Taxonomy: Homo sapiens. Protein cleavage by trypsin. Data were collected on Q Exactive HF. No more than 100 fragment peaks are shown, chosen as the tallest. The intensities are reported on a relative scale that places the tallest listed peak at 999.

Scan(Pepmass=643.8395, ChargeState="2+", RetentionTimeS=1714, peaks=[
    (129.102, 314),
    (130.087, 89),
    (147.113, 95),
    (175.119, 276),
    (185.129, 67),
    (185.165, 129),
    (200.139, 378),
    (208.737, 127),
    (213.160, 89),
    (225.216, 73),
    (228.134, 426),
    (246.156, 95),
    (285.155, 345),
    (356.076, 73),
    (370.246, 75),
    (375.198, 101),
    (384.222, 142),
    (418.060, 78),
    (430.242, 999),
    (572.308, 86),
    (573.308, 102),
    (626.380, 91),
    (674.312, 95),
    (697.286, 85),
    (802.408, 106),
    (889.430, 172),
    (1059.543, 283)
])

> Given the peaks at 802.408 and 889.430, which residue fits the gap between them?
The gap amounts to 87.022; the matching residue is serine (S) at residue mass 87.032.

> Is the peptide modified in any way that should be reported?
No, nothing to report.

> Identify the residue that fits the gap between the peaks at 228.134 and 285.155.
The observed gap, 57.021, agrees with the residue mass of glycine (G), 57.021.

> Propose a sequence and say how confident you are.
NLGLSKEDPASR - very strong

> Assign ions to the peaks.
y1+ = 175.119, a2+ = 200.139, b2+ = 228.134, b3+ = 285.155, y4+ = 430.242, y6+ = 674.312, y7+ = 802.408, y8+ = 889.430, y10+ = 1059.543

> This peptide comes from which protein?
Endosome-associated-trafficking regulator 1 (ENTR1, Q96C92), residues 119 to 130.